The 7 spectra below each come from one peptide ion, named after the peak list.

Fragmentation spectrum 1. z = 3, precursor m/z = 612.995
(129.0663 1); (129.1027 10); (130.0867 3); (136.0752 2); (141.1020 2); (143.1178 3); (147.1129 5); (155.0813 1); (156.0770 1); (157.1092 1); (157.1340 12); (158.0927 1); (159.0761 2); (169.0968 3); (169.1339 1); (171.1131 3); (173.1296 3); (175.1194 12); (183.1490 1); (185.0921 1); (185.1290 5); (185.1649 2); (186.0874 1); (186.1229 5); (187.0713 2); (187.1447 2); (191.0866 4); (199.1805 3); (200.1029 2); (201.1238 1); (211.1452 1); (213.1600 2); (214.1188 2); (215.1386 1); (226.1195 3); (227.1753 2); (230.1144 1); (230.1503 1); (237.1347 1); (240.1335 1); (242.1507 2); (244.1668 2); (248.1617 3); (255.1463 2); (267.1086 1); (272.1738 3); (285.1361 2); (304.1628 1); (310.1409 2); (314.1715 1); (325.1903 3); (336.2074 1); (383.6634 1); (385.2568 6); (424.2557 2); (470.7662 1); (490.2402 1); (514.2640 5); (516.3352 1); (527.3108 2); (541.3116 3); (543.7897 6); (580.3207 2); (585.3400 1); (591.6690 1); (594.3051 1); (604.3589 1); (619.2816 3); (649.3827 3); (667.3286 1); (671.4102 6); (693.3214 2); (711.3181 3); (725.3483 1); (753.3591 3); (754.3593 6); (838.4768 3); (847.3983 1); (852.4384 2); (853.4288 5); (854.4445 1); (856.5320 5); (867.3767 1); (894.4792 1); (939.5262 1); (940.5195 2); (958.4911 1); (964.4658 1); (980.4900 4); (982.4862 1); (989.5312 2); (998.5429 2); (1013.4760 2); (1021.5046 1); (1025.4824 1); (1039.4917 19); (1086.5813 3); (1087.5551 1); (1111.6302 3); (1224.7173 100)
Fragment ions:
147.1129 → y1 +K
248.1617 → y2 +T
671.4102 → y6
336.2074 → y6 2+
856.5320 → y8 +GK
490.2402 → b4
619.2816 → b5 +E
310.1409 → b5 2+
383.6634 → b6 2+ +M[Oxidation]
867.3767 → b7 +T
129.1027 → y1-H2O
130.0867 → y1-NH3
230.1503 → y2-H2O
215.1386 → y4-NH3 2+
527.3108 → y10-NH3 2+
Peptide call: REGFEM[Oxidation]TIGKPQVVTK picked at isotope +1
Confidence in the match: 85%
Calculated mass: 1834.9611 Da
Matched intensity: 13%
Protein's organism: Streptomyces rimosus
Stretches of unproven order: R1-F4, G9-K10, P11-V14

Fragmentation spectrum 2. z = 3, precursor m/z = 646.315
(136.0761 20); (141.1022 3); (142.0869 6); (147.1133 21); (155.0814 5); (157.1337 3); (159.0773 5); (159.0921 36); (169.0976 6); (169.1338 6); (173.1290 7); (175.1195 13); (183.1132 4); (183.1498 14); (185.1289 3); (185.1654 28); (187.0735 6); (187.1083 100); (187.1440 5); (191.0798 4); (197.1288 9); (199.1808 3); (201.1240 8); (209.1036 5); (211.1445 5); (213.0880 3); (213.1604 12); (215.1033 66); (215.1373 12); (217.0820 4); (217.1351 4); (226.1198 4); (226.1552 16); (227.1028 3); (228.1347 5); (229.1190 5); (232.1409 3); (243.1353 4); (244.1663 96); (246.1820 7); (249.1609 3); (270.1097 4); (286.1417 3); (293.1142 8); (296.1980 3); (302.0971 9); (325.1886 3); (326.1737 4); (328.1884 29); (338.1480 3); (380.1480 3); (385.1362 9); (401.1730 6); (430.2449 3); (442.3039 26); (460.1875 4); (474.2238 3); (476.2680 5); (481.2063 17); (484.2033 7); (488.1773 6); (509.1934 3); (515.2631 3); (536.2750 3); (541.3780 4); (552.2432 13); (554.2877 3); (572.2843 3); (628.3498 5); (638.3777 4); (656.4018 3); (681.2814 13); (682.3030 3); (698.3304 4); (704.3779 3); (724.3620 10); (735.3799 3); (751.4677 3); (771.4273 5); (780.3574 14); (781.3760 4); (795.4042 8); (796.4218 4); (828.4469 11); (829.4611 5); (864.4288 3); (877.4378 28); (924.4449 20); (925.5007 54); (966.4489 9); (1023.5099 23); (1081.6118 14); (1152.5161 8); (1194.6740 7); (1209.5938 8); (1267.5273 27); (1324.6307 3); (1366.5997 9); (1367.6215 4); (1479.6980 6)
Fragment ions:
147.1133 → y1 +K
244.1663 → y2 +P
474.2238 → y4 +DD
724.3620 → y6 +HI
795.4042 → y7 +A
924.4449 → y8 +E
1023.5099 → y9 +V
1209.5938 → y10 +W
1324.6307 → y11 +D
698.3304 → y12 2+ +A
215.1033 → b2 +DV
328.1884 → b3 +L
226.1552 → y2-H2O
187.1083 → a2
286.1417 → int. VDA
302.0971 → int. DAD
338.1480 → int. EAH
481.2063 → int. HIDD
488.1773 → int. DADW
159.0921 → imm W
Peptide call: DVLVDADWVEAHIDDPK
Confidence in the match: 99%
Calculated mass: 1935.9214 Da
Matched intensity: 45%
Protein's organism: Streptomyces rimosus
Stretches of unproven order: D1-V2, V4-D5, H12-I13

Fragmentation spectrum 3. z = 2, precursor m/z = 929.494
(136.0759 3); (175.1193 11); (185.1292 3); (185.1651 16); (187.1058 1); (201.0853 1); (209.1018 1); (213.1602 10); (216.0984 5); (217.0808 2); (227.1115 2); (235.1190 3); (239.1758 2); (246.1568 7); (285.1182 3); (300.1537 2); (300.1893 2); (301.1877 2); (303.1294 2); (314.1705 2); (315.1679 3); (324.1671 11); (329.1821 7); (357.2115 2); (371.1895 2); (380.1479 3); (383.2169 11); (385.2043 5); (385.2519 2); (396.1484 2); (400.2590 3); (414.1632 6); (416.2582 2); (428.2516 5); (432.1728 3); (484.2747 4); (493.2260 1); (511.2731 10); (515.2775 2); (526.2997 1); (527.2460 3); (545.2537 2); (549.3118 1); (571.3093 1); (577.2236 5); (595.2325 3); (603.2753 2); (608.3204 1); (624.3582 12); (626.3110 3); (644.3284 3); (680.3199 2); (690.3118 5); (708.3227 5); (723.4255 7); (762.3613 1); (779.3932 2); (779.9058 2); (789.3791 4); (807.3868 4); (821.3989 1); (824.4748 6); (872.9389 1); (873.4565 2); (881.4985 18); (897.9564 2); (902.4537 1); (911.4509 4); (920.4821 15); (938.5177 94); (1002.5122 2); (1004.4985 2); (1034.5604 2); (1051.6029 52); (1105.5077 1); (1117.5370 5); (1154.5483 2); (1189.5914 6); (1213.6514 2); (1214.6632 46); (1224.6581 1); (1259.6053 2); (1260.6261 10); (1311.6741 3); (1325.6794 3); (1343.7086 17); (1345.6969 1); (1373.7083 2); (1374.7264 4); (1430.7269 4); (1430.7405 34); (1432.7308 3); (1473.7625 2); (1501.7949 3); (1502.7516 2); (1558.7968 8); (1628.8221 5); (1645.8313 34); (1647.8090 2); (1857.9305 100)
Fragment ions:
175.1193 → y1 +R
246.1568 → y2 +A
383.2169 → y3 +H
511.2731 → y4 +Q
624.3582 → y5 +L
723.4255 → y6 +V
824.4748 → y7 +T
881.4985 → y8 +G
938.5177 → y9 +G
1051.6029 → y10 +L
526.2997 → y10 2+
1214.6632 → y11 +Y
1343.7086 → y12 +E
1430.7405 → y13 +S
1501.7949 → y14 +A
1558.7968 → y15 +G
779.9058 → y15 2+
1645.8313 → y16 +S
213.1602 → b2 +LV
300.1893 → b3 +S
357.2115 → b4 +G
428.2516 → b5 +A
515.2775 → b6 +S
644.3284 → b7 +E
807.3868 → b8 +Y
920.4821 → b9 +L
1628.8221 → y16-NH3
626.3110 → b7-H2O
789.3791 → b8-H2O
902.4537 → b9-H2O
185.1651 → a2
400.2590 → a5
779.3932 → a8
209.1018 → int. HA
216.0984 → int. SGA
217.0808 → int. SE
303.1294 → int. SGAS
315.1679 → int. VSGA
329.1821 → int. LGGT
380.1479 → int. SEY
493.2260 → int. SEYL
136.0759 → imm Y
Peptide call: LVSGASEYLGGTVLQHAR
Confidence in the match: 99%
Calculated mass: 1856.9745 Da
Matched intensity: 65%
Protein's organism: Streptomyces rimosus
Stretches of unproven order: L1-V2

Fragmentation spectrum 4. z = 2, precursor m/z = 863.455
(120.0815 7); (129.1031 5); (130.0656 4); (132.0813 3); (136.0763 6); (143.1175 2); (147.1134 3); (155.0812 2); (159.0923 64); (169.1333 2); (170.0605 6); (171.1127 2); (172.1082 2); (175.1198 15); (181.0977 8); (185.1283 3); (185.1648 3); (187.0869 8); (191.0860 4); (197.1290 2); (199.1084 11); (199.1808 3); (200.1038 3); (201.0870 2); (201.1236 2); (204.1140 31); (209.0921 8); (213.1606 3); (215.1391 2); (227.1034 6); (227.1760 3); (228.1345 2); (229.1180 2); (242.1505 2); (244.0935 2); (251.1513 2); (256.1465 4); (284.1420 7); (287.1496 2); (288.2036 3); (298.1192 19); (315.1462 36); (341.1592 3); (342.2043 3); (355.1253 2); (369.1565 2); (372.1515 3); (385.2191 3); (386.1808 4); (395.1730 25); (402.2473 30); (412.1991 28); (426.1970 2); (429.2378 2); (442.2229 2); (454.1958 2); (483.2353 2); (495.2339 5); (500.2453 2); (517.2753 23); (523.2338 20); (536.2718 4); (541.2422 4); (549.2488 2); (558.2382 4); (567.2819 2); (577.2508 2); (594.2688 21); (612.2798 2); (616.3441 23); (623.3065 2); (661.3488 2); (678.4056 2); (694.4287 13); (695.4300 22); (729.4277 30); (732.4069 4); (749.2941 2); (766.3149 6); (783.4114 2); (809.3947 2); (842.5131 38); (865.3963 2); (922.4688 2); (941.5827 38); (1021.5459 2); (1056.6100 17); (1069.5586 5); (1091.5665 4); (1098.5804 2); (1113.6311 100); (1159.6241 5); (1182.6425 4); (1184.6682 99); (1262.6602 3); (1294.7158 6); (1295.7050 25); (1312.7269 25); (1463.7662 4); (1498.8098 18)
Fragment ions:
175.1198 → y1 +R
288.2036 → y2 +I
402.2473 → y3 +N
517.2753 → y4 +D
616.3441 → y5 +V
729.4277 → y6 +L
842.5131 → y7 +L
941.5827 → y8 +V
1056.6100 → y9 +D
1113.6311 → y10 +G
1184.6682 → y11 +A
1312.7269 → y12 +Q
1498.8098 → y13 +W
227.1034 → b2 +EP
541.2422 → b4 +WQ
612.2798 → b5 +A
385.2191 → y3-NH3
500.2453 → y4-NH3
1294.7158 → y12-H2O
1295.7050 → y12-NH3
209.0921 → b2-H2O
395.1730 → b3-H2O
523.2338 → b4-H2O
594.2688 → b5-H2O
766.3149 → b7-H2O
1091.5665 → b10-H2O
199.1084 → a2
172.1082 → int. QA-CO
185.1648 → int. VL-CO
199.1808 → int. LL-CO
200.1038 → int. QA
213.1606 → int. VL
227.1760 → int. LL
228.1345 → int. NI
244.0935 → int. AGD
256.1465 → int. PW-CO
284.1420 → int. PW
287.1496 → int. WQ-CO
315.1462 → int. WQ
372.1515 → int. QAGD
386.1808 → int. WQA
412.1991 → int. PWQ
483.2353 → int. PWQA
159.0923 → imm W
Peptide call: EPWQAGDVLLVDNIR picked at isotope +1
Confidence in the match: 99%
Calculated mass: 1723.8893 Da
Matched intensity: 76%
Protein's organism: Streptomyces rimosus
Stretches of unproven order: E1-P2

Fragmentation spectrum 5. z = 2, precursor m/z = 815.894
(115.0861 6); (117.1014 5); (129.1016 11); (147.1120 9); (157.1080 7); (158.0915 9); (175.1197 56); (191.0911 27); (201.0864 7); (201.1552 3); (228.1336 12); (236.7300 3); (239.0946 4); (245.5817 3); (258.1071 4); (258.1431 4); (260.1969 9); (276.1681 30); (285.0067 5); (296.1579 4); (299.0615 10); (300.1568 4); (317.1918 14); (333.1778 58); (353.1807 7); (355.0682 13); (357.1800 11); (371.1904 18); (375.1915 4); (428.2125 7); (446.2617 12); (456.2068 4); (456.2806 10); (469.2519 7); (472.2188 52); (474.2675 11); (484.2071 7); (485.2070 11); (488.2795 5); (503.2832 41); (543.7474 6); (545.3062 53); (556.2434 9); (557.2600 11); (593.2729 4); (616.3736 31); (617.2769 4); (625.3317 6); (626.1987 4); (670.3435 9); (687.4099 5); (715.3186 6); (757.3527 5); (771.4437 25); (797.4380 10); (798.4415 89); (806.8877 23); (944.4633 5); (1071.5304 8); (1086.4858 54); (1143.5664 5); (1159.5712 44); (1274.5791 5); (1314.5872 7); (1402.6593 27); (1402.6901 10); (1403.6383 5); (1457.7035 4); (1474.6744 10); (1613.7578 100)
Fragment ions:
175.1197 → y1 +R
317.1918 → y3 +AA
545.3062 → y5 +VE
1159.5712 → y12
1274.5791 → y13 +D
1403.6383 → y14 +E
1474.6744 → y15 +A
472.2188 → b4
1086.4858 → b11
543.7474 → b11 2+
593.2729 → b12 2+ +V
1314.5872 → b13 +E
157.1080 → y1-H2O
158.0915 → y1-NH3
428.2125 → y9-H2O 2+
806.8877 → parent-H2O 2+
258.1071 → int. AAD
300.1568 → int. VEA
357.1800 → int. AADV
371.1904 → int. VEAA
Peptide call: RAEDAQSAAADVEAAR
Confidence in the match: 99%
Calculated mass: 1629.7707 Da
Matched intensity: 35%
Protein's organism: Streptomyces rimosus
Stretches of unproven order: A5-D11

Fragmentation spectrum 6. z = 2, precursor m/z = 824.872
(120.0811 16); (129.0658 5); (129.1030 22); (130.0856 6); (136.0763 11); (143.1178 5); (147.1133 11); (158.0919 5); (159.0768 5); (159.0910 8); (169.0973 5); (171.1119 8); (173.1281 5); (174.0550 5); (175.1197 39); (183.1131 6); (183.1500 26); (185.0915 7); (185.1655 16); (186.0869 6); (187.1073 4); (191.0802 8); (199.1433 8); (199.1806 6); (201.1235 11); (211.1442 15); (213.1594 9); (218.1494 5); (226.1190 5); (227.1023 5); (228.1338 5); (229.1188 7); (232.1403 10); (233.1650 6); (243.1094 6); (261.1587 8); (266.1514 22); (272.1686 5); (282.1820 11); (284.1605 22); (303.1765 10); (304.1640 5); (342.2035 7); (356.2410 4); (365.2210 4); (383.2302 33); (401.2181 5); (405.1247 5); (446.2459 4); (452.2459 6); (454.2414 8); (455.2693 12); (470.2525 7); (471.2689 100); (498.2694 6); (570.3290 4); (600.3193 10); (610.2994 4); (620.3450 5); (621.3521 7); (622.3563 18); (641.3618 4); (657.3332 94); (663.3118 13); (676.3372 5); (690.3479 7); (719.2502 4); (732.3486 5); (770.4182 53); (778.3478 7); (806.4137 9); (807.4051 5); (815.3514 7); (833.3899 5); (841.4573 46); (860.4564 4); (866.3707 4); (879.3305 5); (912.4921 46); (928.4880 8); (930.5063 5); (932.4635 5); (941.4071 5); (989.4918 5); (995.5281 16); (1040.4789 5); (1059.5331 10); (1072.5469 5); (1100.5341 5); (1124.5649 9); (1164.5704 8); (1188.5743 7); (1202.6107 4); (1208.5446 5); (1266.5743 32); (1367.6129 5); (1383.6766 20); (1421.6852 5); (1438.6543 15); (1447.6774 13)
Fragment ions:
175.1197 → y1 +R
232.1403 → y2 +G
303.1765 → y3 +A
471.2689 → y5 +PA
600.3193 → y6 +E
657.3332 → y7 +G
770.4182 → y8 +I
841.4573 → y9 +A
912.4921 → y10 +A
1059.5331 → y11 +M[Oxidation]
1188.5743 → y12 +E
129.0658 → b2 +AG
186.0869 → b3 +G
243.1094 → b4 +G
879.3305 → b9
454.2414 → y5-NH3
995.5281 → y11-CH4SO
1124.5649 → y12-CH4SO
719.2502 → b7-H2O
158.0919 → a3
143.1178 → int. IG-CO
169.0973 → int. PA
171.1119 → int. IG
227.1023 → int. EP
159.0910 → imm W
Peptide call: AGGGW[Dioxidation]EM[Oxidation]AAIGEPAAGR
Confidence in the match: 90%
Calculated mass: 1647.7311 Da
Matched intensity: 44%
Protein's organism: Streptomyces rimosus
Stretches of unproven order: A1-G2, P13-A14

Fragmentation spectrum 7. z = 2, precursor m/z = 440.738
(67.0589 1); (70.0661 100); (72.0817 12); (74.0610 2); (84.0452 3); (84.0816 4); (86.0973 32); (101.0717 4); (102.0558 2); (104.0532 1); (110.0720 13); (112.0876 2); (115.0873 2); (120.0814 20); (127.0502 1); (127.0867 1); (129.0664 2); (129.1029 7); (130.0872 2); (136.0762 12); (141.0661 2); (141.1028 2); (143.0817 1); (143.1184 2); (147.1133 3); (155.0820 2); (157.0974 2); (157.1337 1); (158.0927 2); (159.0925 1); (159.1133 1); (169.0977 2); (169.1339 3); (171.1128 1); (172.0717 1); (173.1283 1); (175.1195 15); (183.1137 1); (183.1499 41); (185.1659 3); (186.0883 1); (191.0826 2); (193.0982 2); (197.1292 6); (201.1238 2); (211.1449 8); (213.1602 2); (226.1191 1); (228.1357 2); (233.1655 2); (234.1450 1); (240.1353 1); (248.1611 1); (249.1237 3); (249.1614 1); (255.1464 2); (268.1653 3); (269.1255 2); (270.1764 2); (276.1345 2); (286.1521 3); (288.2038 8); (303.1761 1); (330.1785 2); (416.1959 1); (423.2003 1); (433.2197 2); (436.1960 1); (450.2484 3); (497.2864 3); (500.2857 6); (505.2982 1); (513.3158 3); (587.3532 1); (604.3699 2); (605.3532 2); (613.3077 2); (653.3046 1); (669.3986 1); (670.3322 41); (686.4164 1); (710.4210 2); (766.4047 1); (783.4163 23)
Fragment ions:
175.1195 → y1 +R
303.1761 → y2 +Q
450.2484 → y3 +F
613.3077 → y4 +Y
670.3322 → y5 +G
783.4163 → y6 +L
211.1449 → b2 +PL
268.1653 → b3 +G
158.0927 → y1-NH3
286.1521 → y2-NH3
433.2197 → y3-NH3
653.3046 → y5-NH3
183.1499 → a2
143.1184 → int. LG-CO
171.1128 → int. LG
276.1345 → int. FQ
70.0661 → imm P
84.0452 → imm Q-NH3
86.0973 → imm L/I
101.0717 → imm Q
112.0876 → imm R-NH3
120.0814 → imm F
136.0762 → imm Y
Peptide call: PLGYFQR
Confidence in the match: 99%
Calculated mass: 879.4603 Da
Matched intensity: 68%
Protein's organism: Streptomyces rimosus
Stretches of unproven order: none

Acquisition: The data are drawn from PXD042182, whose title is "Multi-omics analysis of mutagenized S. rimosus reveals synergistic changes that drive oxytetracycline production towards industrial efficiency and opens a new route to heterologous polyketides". The sample analysed here came from Streptomyces rimosus subsp. rimosus. The digesting enzyme was trypsin. Run on Q Exactive HF. Fragments with a clear isotope pattern were recalculated as singly charged ions.